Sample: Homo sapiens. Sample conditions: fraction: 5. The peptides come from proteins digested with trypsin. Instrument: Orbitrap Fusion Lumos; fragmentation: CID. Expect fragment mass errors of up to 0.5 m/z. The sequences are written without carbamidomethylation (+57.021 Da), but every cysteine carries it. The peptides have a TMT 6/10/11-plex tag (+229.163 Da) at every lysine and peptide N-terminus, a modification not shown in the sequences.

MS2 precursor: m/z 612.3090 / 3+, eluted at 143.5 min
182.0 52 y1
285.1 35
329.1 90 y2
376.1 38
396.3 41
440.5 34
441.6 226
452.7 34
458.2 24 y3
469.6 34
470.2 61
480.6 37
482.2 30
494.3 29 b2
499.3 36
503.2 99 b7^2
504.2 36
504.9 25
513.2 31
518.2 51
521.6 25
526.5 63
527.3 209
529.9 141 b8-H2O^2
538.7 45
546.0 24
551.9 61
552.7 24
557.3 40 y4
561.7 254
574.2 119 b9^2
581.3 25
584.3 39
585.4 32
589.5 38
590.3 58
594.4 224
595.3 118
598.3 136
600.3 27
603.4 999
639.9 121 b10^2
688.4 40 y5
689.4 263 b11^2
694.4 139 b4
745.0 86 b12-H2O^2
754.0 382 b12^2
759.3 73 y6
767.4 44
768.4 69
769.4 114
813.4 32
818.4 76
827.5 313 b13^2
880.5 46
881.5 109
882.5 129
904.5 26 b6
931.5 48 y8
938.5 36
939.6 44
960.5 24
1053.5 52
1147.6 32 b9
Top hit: TYAEPLTAAMVEFY (0.90)
PTMs: only the fixed ones
Molecular formula: C83[13C]4H128N15[15N]O25S
Calculated monoisotopic mass: 1833.9062 Da
Intensity explained: 35%
Protein: Cytoplasmic dynein 1 heavy chain 1 (DYNC1H1, Q14204)
Protein positions: 2764-2777
Order not shown by the fragments: T1-Y2, A3-E4, P5-L6